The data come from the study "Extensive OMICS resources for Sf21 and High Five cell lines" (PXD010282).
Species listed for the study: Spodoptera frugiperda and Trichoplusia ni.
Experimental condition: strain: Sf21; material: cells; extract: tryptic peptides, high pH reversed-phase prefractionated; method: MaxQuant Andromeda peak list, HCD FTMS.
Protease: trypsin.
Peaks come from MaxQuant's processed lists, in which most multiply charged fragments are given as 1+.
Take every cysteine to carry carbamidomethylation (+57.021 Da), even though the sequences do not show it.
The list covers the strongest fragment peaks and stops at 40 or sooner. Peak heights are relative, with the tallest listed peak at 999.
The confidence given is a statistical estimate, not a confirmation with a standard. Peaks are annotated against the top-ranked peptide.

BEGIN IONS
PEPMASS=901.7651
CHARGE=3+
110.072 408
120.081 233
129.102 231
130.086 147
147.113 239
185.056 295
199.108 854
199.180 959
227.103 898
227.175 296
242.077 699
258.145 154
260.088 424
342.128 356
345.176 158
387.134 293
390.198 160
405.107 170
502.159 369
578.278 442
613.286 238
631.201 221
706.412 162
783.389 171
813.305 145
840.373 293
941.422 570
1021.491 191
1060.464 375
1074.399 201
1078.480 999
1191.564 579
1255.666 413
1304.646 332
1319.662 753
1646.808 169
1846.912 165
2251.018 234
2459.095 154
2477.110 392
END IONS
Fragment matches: 110.072 imm(H); 120.081 imm(F); 129.102 y1-H2O; 130.086 y1-NH3; 147.113 y1; 199.108 PE-CO internal; 199.180 a2; 227.103 PE internal; 227.175 b2; 258.145 y2-H2O; 387.134 PEC internal; 390.198 y3; 405.107 ECD internal; 502.159 PECD internal; 578.278 y5; 631.201 PECDE internal; 840.373 y7; 941.422 y8; 1060.464 y9-H2O; 1078.480 y9; 1191.564 y10; 1304.646 y11; 1646.808 y14; 1846.912 y16; 2251.018 y19; 2459.095 y21-H2O; 2477.110 y21
Possible identities: {"ILPECDESIENVLLHTFDSTNEK": "99%"}
Modifications: only the fixed ones; Chemical formula: C116H183N29O43S; Cleavages seen: 12 of 22; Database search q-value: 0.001; Taxon: Spodoptera frugiperda; Neutral mass: 2702.273 Da; Order not fixed by the main ion series: P3-E4, C5-E7, S8-I9, E10-V12, F17-D18, S19-T20, N21-E22